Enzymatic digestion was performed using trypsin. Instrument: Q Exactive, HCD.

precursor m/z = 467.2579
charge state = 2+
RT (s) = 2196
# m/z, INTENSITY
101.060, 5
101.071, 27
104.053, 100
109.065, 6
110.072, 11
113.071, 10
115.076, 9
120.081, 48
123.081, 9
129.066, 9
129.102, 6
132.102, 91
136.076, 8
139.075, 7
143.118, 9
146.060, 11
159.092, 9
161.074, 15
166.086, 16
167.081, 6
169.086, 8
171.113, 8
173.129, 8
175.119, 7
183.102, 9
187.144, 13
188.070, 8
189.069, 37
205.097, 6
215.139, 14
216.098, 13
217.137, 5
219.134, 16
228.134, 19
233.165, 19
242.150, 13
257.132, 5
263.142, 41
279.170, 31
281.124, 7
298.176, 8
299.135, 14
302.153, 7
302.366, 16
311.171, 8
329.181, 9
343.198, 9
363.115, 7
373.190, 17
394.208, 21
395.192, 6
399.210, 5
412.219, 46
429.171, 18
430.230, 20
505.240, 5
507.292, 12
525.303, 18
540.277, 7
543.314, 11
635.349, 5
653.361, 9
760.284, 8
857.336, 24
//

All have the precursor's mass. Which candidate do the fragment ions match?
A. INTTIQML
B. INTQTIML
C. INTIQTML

Answer: A, INTTIQML.

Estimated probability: 99%
Identified fragments: y1 = 132.102 | y2 = 263.142 | b2 = 228.134 | b3 = 329.181 | b4 = 430.230 | b5 = 543.314 | y3-18 = 373.190 | b3-18 = 311.171 | b4-18 = 412.219 | b5-18 = 525.303 | b6-18 = 653.361 | int TIQ = 343.198 | immonium Q = 101.071 | immonium M = 104.053